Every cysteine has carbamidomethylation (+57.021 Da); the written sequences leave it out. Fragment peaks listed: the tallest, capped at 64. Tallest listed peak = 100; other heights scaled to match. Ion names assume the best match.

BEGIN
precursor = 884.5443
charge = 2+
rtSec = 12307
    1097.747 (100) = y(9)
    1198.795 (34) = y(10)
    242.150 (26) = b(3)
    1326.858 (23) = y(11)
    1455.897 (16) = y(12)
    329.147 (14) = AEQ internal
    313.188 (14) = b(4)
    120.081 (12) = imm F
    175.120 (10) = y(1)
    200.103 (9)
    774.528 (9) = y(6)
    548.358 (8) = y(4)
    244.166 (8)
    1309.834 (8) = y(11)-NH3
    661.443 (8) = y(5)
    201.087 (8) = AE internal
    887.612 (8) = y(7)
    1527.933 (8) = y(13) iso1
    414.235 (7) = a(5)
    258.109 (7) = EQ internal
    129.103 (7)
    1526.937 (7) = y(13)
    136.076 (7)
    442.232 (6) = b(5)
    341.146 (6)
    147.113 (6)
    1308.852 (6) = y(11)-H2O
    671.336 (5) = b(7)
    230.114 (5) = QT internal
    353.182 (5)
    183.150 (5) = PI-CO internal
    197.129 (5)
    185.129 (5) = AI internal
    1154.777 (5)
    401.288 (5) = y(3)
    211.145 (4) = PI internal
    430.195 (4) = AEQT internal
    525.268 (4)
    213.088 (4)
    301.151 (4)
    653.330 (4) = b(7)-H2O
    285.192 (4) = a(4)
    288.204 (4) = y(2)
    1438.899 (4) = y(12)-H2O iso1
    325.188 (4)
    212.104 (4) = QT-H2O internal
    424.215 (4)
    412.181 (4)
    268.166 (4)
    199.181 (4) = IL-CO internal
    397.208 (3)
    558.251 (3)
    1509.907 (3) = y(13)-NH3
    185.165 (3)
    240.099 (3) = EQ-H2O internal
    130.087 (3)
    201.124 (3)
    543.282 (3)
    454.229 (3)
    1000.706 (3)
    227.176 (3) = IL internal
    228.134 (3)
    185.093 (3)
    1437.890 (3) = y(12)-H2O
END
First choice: GAIAEQTPILLLFLLR (confidence 0.90)
PTMs: none | Formula: C84H142N20O21 | Theoretical neutral mass: 1767.0658 Da | Error: +4.6 ppm | Explained intensity: 78% | Cleavages seen: 12 of 15 | Protein's organism: Homo sapiens | Neutral mass: 1767.074 Da

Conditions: Sample: Homo sapiens. Conditions of this sample: run type: fraction series; strain: HEK293; material: cells; dose: 250 µg peptide; fraction: 05. Tandem mass spectra were obtained by HCD.